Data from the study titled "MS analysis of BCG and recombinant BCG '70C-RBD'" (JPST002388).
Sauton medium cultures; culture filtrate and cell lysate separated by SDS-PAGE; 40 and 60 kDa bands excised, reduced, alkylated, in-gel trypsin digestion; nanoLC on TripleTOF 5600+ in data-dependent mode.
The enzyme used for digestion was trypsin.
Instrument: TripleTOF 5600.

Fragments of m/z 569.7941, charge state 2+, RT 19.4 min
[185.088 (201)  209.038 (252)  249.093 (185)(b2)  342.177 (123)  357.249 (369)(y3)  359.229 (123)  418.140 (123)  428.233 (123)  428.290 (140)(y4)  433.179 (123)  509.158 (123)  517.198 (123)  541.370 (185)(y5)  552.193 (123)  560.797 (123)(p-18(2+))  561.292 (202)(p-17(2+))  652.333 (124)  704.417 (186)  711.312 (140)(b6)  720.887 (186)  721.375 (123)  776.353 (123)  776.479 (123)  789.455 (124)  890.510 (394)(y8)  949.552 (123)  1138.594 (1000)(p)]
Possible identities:
1. M[Oxidation]TDAYLAPLK (0.90)
Modified residues: oxidation on M1 | Formula: C51H83N11O16S | Theoretical neutral mass: 1137.5740 Da | Precursor mass error: -0.3 ppm | Matched intensity: 52% | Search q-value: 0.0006 | Neutral mass: 1137.574 Da